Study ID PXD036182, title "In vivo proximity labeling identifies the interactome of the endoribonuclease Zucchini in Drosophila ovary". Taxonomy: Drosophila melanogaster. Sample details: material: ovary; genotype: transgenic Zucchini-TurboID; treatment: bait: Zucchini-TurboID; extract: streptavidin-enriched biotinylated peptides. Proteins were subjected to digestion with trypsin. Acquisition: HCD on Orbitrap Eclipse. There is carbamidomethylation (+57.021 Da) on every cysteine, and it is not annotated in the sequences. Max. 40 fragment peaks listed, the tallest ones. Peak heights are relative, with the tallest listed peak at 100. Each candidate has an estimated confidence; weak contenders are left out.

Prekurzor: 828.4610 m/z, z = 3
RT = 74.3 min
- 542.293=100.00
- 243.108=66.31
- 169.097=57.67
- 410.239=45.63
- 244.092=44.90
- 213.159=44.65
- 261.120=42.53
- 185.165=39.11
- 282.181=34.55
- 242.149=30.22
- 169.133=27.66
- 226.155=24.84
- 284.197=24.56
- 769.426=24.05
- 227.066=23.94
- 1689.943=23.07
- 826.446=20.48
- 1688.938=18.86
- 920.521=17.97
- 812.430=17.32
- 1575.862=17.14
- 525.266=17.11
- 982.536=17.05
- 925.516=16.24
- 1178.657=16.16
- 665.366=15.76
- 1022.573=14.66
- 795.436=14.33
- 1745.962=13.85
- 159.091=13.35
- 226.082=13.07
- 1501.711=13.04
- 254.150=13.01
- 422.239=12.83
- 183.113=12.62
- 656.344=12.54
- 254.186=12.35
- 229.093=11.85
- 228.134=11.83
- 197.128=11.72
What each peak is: {"261.120": "y2", "542.293": "y5", "795.436": "y8", "213.159": "b2", "284.197": "b3", "665.366": "b6", "920.521": "b9", "1575.862": "b15", "1688.938": "b16", "1745.962": "b17", "243.108": "y2-H2O", "244.092": "y2-NH3", "525.266": "y5-NH3", "185.165": "a2", "169.097": "int. PA", "169.133": "int. PV-CO", "197.128": "int. PV", "226.155": "int. KP", "228.134": "int. GIG", "242.149": "int. IQ", "254.150": "int. GPV", "282.181": "int. PAI", "410.239": "int. PAIQ", "1689.943": "b16 13C"}
Call: LVAFSFVGVKPEIMGIGPVPAIQN
ID confidence: fairly high, 90%
PTMs: none; Elemental formula: C117H187N27O30S; Calculated monoisotopic mass: 2482.3658 Da; Error: -1.9 ppm; Intensity explained: 75%; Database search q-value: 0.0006; Protein match: HL08109p (Acaa, Q9VL70); Residues: 281-304; Cleavage: one end was not made by the enzyme